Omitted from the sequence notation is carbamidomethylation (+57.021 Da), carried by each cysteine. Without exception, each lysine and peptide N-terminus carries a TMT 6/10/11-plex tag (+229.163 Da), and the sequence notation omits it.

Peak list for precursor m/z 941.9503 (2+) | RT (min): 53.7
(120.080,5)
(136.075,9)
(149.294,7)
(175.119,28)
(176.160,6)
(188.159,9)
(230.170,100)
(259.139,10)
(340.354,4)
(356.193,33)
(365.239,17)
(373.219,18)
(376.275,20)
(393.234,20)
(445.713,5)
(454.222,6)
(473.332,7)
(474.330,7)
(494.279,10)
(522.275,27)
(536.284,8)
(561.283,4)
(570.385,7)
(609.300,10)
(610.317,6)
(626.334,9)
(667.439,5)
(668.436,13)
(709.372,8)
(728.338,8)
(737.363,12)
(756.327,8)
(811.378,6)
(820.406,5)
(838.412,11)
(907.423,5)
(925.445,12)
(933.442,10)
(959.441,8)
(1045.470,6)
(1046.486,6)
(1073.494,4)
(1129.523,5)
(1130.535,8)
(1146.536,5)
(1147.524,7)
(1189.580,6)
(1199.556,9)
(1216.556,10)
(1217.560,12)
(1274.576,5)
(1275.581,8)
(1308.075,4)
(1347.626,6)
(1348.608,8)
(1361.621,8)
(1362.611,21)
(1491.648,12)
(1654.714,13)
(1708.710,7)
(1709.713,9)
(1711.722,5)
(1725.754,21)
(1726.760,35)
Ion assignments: [(175.119, "y(1)"), (373.219, "y(3)"), (536.284, "y(4)"), (811.378, "y(7)"), (1045.470, "y(9)"), (1146.536, "y(10)"), (1274.576, "y(11)"), (1361.621, "y(12)"), (393.234, "b(1)"), (522.275, "b(2)"), (609.300, "b(3)"), (737.363, "b(4)"), (838.412, "b(5)"), (925.445, "b(6)"), (1129.523, "b(8)"), (1216.556, "b(9)"), (1347.626, "b(10)"), (259.139, "y(2)-NH3"), (356.193, "y(3)-NH3"), (820.406, "b(5)-H2O"), (907.423, "b(6)-H2O"), (1199.556, "b(9)-NH3"), (365.239, "a(1)"), (494.279, "a(2)"), (709.372, "a(4)"), (933.442, "precursor-NH3 2+"), (120.080, "imm F"), (136.075, "imm Y"), (230.170, "whole tag"), (1217.560, "b(9) 13C"), (1275.581, "y(11) 13C")]
Candidates: {"YESQTSFGSMYPTR": 0.90}
Mods: only the fixed ones; Chemical formula: C80[13C]4H124N19[15N]O27S; Intensity explained: 59%; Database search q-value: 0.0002

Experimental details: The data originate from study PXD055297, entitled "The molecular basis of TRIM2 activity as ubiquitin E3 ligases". The study's record names Homo sapiens and Mus musculus. Conditions of this sample: method: TMT isobaric labelling, high pH reversed-phase fractionation, nanoLC-MS/MS DDA; fraction: fraction 10. Protease for the digest: trypsin. Ion dissociation was performed by HCD.